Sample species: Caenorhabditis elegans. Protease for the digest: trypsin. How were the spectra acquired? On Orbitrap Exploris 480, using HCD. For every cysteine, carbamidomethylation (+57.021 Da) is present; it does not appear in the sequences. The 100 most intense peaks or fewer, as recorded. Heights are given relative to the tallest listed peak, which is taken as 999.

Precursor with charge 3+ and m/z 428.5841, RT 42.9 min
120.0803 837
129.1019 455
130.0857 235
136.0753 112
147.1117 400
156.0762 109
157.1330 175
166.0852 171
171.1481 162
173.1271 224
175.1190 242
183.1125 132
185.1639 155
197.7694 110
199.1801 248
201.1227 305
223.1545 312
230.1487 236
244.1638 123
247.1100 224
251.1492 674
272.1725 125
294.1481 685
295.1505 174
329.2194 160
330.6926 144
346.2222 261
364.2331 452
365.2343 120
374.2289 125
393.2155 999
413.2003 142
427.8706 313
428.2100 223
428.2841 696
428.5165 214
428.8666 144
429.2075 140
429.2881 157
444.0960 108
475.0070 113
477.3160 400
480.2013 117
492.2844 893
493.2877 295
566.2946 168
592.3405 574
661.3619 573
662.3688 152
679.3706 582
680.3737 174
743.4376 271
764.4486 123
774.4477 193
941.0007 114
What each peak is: 147.1117 is y1, 294.1481 is y2, 393.2155 is y3, 492.2844 is y4, 251.1492 is b2, 364.2331 is b3, 477.3160 is b4, 592.3405 is b5, 679.3706 is b6, 129.1019 is y1-18, 130.0857 is y1-17, 230.1487 is y2-64, 329.2194 is y3-64, 428.2841 is y4-64, 346.2222 is b3-18, 661.3619 is b6-18, 774.4477 is b7-18, 223.1545 is a2, 173.1271 is SL-28 internal, 183.1125 is SL-18 internal, 201.1227 is SL internal, 247.1100 is VM[Oxidation] internal, 295.1505 is y2 isotope, 365.2343 is b3 isotope, 493.2877 is y4 isotope, 662.3688 is b6-18 isotope, 680.3737 is b6 isotope
Potential peptides:
1. HILLDSLVVM[Oxidation]K | high
Modifications: oxidation on M10; Elemental formula: C58H102N14O16S; Mass error: -1.1 ppm; Intensity explained: 67%; Cleavages seen: 9 of 10; Source protein: Eukaryotic translation initiation factor 3 subunit H (eif-3.H, O01974); Location: 14-24; Species: Caenorhabditis elegans